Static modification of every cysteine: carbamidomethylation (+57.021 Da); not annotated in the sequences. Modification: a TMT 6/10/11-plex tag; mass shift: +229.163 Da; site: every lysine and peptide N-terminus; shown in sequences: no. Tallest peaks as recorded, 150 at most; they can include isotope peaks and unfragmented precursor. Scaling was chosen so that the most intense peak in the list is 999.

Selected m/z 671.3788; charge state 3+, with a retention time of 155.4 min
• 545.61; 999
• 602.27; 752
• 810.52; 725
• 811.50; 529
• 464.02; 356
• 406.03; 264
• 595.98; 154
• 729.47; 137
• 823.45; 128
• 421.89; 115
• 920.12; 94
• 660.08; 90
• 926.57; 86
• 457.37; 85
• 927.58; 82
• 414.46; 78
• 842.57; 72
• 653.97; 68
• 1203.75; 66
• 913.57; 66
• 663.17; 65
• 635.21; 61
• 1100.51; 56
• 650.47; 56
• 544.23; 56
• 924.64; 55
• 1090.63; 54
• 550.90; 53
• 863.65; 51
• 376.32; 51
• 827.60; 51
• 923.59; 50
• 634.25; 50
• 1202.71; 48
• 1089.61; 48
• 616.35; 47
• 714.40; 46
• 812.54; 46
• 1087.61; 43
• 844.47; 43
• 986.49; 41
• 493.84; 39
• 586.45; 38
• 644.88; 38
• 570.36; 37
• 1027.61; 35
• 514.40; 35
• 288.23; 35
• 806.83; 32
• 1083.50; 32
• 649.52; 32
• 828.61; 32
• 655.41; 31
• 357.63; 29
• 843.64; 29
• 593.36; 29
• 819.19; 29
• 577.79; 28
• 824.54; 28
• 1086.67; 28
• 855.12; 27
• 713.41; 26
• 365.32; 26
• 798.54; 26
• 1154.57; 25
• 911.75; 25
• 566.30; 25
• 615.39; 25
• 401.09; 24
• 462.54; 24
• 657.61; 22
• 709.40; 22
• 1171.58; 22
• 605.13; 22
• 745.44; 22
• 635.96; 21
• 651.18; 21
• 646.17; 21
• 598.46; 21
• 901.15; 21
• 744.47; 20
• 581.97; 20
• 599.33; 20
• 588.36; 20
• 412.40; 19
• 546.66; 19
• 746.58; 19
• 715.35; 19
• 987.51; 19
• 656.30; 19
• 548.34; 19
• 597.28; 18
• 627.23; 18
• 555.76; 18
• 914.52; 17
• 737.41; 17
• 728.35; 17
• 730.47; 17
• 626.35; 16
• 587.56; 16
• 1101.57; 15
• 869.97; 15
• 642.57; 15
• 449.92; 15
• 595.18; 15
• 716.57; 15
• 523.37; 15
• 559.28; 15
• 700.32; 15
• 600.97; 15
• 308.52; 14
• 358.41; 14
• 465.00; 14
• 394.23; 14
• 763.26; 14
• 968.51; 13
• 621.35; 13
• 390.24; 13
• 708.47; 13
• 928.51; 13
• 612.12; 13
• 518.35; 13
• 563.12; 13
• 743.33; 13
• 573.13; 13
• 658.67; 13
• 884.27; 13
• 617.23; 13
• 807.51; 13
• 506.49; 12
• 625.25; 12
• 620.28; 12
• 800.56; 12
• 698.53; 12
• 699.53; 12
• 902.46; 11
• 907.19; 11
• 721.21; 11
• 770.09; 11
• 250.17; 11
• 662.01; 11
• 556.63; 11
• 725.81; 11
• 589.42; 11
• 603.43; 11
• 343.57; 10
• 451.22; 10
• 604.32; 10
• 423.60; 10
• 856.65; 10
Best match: CQPVLVYIPPQAELR
P(correct): 0.99
Elemental formula: C89[13C]4H151N22[15N]O24S
Error: +0.9 ppm
Explained intensity: 45%
Bonds covered: 9 of 14
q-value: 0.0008
Protein match: Acetyl-CoA carboxylase 1 (ACACA, Q13085)
Location: 2075-2089
Taxon: Homo sapiens
Peptide ends: one end was not made by the enzyme
Identified fragments:
288.23,y(2)
406.03,y(7)(2+)
464.02,b(6)(2+)
545.61,b(7)(2+)
602.27,b(8)(2+)
615.39,b(3)
616.35,y(5)
617.23,y(5) isotope
713.41,y(6)
714.40,b(4)
715.35,b(4) isotope
810.52,y(7)
827.60,b(5)
828.61,b(5) isotope
923.59,y(8)
926.57,b(6)
1086.67,y(9)
1089.61,b(7)
1202.71,b(8)

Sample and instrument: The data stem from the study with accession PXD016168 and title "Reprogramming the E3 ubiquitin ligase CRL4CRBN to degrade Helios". The sample under study is from Homo sapiens. Experimental condition: run type: fraction series; strain: Jurkat; material: cells; health: T-cell acute lymphoblastic leukemia cell line; time: 4 hours; tmt channels: vehicle (DMSO) x3, ALV1 1 µM, ALV2 1 µM; fraction: 23. Proteolysis: trypsin. The instrument in this experiment was Orbitrap Fusion Lumos; ions were fragmented by CID. MS2 resolution: low (0.5 m/z tolerance).